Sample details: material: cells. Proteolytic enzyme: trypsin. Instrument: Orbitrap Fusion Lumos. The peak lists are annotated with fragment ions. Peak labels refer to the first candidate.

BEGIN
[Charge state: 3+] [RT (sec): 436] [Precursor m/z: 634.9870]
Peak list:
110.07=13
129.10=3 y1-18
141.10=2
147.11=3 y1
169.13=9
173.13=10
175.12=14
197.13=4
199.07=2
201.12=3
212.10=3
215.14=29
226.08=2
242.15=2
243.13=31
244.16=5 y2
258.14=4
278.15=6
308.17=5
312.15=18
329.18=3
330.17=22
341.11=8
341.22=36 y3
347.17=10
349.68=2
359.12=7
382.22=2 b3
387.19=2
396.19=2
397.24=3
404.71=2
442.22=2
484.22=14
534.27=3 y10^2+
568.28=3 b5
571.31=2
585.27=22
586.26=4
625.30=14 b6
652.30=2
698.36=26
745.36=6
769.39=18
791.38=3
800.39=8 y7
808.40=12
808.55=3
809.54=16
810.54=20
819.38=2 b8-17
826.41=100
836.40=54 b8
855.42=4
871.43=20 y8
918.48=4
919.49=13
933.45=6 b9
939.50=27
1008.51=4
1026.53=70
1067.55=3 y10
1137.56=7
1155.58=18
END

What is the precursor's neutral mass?
Multiplying (m/z − 1.00728) by 3 gives a neutral mass of 1901.939 Da.

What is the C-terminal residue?
It is lysine (K).

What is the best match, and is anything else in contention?
RPQGEGPNPVAGSWEPPK (99%)

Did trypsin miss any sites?
Count: 0.

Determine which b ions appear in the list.
b3, b5, b6, b8 and b9.

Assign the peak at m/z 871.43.
m/z: 871.43 | Ion: y8 | Description: the last 8 residues (AGSWEPPK), charge 1+